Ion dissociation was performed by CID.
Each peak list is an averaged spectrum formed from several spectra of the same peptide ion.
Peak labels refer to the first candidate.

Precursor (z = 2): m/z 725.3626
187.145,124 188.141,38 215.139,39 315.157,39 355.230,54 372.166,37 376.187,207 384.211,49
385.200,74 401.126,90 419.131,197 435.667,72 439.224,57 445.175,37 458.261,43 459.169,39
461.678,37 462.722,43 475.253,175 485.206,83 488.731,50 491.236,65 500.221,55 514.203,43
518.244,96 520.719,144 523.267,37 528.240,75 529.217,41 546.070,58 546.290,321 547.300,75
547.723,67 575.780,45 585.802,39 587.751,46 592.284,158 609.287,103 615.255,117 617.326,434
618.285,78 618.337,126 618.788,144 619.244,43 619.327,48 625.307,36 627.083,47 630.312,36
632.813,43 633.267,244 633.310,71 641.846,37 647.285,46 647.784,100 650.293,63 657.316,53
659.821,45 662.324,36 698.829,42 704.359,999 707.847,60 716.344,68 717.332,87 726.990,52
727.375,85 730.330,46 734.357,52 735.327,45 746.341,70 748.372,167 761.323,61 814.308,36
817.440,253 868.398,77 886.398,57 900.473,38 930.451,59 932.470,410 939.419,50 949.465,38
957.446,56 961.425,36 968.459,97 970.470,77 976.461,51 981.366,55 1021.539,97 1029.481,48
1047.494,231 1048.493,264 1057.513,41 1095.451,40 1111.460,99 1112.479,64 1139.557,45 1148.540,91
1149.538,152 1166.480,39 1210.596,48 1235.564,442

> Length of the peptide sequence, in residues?
14 residues in total.

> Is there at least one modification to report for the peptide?
No modification to report.

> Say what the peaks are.
187.145 a2; 215.139 b2; 376.187 y3; 385.200 b4-18; 419.131 int STDD; 475.253 y4; 500.221 b5-18; 518.244 b5; 546.290 y5; 547.300 y5+i; 609.287 y12-18^2; 615.255 b6-18; 617.326 y6; 618.285 y12^2; 618.337 y6+i; 633.267 b6; 704.359 y7; 716.344 prec-18^2; 746.341 b7; 817.440 y8; 886.398 b9-18; 932.470 y9; 957.446 b10-18; 1029.481 y10-18; 1047.494 y10; 1048.493 y10+i; 1148.540 y11; 1235.564 y12

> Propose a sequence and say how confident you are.
TLSTDDLSAAVSNR, confident

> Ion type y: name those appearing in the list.
y3, y4, y5, y6, y7, y8, y9, y10, y11 and y12.

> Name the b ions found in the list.
b2, b5, b6 and b7.

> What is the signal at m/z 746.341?
m/z 746.341 = b7; the first 7 residues (TLSTDDL), charge 1+.

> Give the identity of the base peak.
The annotation at m/z 704.359 is y7, which stands for the last 7 residues (SAAVSNR), charge 1+.